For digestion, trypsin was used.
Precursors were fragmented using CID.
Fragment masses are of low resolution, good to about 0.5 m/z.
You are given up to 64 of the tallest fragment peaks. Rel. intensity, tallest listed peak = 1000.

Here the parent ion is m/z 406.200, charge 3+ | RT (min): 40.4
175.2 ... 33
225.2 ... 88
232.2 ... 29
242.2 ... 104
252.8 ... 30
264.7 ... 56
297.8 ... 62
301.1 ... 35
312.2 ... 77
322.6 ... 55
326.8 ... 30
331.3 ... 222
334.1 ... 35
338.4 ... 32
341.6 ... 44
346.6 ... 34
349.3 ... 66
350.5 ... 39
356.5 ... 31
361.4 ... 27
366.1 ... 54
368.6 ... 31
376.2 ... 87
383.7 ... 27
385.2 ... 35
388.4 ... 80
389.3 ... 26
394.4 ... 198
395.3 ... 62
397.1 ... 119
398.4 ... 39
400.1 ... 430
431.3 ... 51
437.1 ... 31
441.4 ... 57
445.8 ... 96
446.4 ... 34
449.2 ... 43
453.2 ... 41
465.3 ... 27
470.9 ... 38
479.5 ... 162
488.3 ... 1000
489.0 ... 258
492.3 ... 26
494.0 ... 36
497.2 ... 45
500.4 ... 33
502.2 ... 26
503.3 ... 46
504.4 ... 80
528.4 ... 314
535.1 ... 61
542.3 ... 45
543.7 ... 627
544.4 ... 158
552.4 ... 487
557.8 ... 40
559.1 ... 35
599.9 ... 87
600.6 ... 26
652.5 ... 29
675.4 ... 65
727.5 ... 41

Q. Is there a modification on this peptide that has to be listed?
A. No, none to report.

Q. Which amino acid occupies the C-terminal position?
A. Arginine, symbol R.

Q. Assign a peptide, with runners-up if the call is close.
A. IQNWFSEHR
Reliability: confident

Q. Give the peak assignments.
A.
- y1, 175.2
- y2, 312.2
- y4, 528.4
- y5, 675.4
- y7²⁺, 488.3
- y8²⁺, 552.4
- b2, 242.2
- b4, 542.3
- b2-NH3, 225.2
- parent-H2O³⁺, 400.1